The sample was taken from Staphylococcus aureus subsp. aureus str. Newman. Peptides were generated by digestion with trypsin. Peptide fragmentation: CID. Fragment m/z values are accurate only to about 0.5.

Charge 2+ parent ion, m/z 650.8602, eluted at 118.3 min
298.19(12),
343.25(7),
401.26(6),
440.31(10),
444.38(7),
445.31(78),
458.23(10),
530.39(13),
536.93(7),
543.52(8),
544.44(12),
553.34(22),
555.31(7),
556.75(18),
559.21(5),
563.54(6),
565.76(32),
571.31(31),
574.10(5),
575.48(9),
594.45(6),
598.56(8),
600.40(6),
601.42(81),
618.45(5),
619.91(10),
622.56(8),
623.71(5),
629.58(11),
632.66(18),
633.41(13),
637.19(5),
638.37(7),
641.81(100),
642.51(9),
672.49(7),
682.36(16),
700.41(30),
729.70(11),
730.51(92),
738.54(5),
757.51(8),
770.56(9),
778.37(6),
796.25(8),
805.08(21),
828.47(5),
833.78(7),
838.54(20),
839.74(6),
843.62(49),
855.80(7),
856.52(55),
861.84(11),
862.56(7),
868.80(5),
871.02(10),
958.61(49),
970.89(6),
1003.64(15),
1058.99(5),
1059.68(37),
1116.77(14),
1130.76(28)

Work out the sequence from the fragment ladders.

Precursor at m/z 650.8602 and 2+, hence neutral mass 1299.706 Da.

y ladder as read from the C-terminus, with water plus a proton (19.018) as the base:
y? 298.19: +279.17 = a gap, left open
y? 445.31: +147.12 = F
y? 544.44: +99.13 = V
y? 601.42: +56.98 = G
y? 730.51: +129.09 = E
y? 843.62: +113.11 = L/I
y? 958.61: +114.99 = D
y? 1059.68: +101.07 = T
y? 1130.76: +71.08 = A
Subtracting the last y ion from MH+: 169.95 = perhaps A + V, or G + L/I (order unknown)

b series, read from the N-terminus, beginning at a proton (1.007):
b? 343.25: +342.24 = perhaps R + W (order unknown)
b? 458.23: +114.98 = D
b? 571.31: +113.08 = L/I
b? 700.41: +129.10 = E
b? 757.51: +57.10 = G
b? 856.52: +99.01 = V
b? 1003.64: +147.12 = F
b? 1116.77: +113.13 = L/I
Subtract the last b ion from the whole peptide (MH+, less water): 165.93 = a gap, left open

Partial sequence: <gap 169.95>ATDLEGVFL<gap 165.93>. Each L may be isoleucine.

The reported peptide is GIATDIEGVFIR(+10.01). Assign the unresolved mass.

169.95: GI, 170.106 by calculation
165.93: R(+10.01), 166.109 by calculation
Total: 1299.706 Da calculated, 1299.706 Da from the precursor.

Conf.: 99%
Interpreted peaks: 641.81 precursor-H2O(2+), 730.51 y6, 601.42 y5, 445.31 y3, 856.52 b9, 843.62 y7, 958.61 y8, 1059.68 y9, 565.76 y10(2+), 571.31 b6, 700.41 b7, 1130.76 y10, 553.34 b6-H2O, 838.54 b9-H2O, 682.36 b7-H2O, 1003.64 b10, 1116.77 b11, 530.39 y9(2+), 544.44 y4, 298.19 y2, 458.23 b5, 440.31 b5-H2O, 622.56 y11(2+), 757.51 b8, 343.25 b4, 672.49 a7